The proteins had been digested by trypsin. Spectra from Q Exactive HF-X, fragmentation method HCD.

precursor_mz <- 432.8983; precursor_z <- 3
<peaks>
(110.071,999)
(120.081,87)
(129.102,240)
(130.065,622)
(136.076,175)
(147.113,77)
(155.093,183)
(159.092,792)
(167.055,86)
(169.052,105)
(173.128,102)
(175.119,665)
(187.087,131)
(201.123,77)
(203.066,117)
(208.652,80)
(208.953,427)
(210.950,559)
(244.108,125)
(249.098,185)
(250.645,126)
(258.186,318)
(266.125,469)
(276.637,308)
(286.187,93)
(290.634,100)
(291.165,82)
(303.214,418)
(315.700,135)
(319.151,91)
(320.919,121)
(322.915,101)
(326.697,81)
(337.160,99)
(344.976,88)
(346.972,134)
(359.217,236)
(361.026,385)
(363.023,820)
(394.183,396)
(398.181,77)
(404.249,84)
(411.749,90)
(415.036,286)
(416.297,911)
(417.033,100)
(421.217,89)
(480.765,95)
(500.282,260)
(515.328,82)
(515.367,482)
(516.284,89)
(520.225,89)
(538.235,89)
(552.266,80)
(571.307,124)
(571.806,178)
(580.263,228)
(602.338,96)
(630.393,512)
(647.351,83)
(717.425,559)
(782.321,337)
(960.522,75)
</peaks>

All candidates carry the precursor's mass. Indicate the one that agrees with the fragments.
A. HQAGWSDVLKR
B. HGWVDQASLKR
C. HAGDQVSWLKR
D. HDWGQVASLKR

A fits best. b and y ions that find a matching peak: 19 for A, 4 for B, 6 for C and 4 for D.

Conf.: 99%
Fragment ions:
175.119	y1
303.214	y2
416.297	y3
208.652	y3^2
515.367	y4
258.186	y4^2
630.393	y5
315.700	y5^2
717.425	y6
359.217	y6^2
960.522	y8
480.765	y8^2
516.284	y9^2
266.125	b2
337.160	b3
394.183	b4
580.263	b5
290.634	b5^2
782.321	b7
286.187	y2-NH3
571.307	y10-H2O^2
571.806	y10-NH3^2
249.098	b2-NH3
319.151	b3-H2O
552.266	a5
203.066	int SD
244.108	int GW
110.071	immonium H
159.092	immonium W